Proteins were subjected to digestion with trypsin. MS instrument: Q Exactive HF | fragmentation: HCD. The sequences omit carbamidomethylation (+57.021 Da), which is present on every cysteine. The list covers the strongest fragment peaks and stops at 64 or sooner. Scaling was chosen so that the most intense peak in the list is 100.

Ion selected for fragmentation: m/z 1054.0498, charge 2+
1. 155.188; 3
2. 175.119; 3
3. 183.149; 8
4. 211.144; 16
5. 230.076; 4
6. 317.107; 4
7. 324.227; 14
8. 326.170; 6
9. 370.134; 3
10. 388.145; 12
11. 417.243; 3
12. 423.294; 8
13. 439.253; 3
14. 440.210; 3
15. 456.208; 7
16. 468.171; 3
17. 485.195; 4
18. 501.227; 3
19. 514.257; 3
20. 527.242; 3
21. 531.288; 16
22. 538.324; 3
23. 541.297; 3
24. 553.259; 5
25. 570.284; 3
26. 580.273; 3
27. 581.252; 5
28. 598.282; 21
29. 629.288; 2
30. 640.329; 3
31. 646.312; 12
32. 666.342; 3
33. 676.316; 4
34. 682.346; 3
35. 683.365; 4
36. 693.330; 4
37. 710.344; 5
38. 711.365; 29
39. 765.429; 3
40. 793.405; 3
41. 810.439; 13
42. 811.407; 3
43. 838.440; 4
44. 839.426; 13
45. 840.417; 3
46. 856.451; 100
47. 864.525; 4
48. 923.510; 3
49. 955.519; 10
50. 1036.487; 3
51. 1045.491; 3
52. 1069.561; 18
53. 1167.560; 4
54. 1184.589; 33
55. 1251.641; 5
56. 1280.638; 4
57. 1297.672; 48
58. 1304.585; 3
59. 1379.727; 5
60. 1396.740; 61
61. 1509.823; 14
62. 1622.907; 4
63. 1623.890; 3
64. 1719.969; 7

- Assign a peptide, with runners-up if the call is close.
  ASNDPLIVIDNVPIDNNGVK
ID confidence: 0.99

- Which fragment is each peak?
  - 183.149: internal PL-CO
- 211.144: internal PL
- 230.076: internal ND
- 317.107: internal SND
- 324.227: internal PLI
- 326.170: internal DPL
- 370.134: b4-H2O+
- 388.145: b4+
- 417.243: y4+
- 423.294: internal PLIV
- 439.253: internal DPLI
- 440.210: internal NDPL
- 468.171: b5-NH3+
- 485.195: b5+
- 514.257: y5-NH3+
- 531.288: y5+
- 570.284: a6+
- 580.273: b6-H2O+
- 581.252: b6-NH3+
- 598.282: b6+
- 629.288: y6-NH3+
- 640.329: y12-H2O++
- 646.312: y6+
- 711.365: b7+
- 793.405: b8-NH3+
- 810.439: b8+
- 838.440: y8-H2O+
- 839.426: y8-NH3+
- 856.451: y8+
- 923.510: b9+
- 955.519: y9+
- 1069.561: y10+
- 1167.560: y11-NH3+
- 1184.589: y11+
- 1280.638: y12-NH3+
- 1297.672: y12+
- 1396.740: y13+
- 1509.823: y14+
- 1622.907: y15+
- 1719.969: y16+

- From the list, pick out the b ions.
  b4, b5, b6, b7, b8 and b9.

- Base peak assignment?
  At m/z 856.451 the ion is y8+, which denotes the last 8 residues (PIDNNGVK), charge 1+.